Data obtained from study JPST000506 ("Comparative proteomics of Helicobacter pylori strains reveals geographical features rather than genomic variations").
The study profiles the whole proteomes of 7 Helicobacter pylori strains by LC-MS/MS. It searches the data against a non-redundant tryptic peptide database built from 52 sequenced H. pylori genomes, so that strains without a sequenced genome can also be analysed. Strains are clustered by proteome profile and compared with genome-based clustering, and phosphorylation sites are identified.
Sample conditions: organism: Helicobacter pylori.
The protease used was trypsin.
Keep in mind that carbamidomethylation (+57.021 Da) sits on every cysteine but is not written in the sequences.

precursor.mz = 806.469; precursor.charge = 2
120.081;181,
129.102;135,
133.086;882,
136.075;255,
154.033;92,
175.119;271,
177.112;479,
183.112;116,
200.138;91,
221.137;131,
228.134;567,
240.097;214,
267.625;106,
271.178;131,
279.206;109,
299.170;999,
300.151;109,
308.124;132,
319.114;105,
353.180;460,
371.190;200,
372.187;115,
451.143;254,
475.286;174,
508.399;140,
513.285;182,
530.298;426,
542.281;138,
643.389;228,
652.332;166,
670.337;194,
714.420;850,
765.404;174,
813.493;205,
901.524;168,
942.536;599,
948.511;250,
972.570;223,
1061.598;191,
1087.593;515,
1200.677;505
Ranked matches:
- INALLDALELALQSK - very strong, 99%
PTMs: none | Molecular formula: C72H126N18O23 | Share of listed intensity explained: 32% | Bonds covered: 7 of 14 | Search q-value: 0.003 | Protein's organism: Helicobacter pylori | Order not fixed by the main ion series: I1-N2, L8-A11, L12-K15
Annotation:
y1-H2O	129.102
a2	200.138
b2	228.134
a3	271.178
b3	299.170
int LDA	300.151
y4	475.286
y8	901.524
y9	972.570
y10	1087.593
y11	1200.677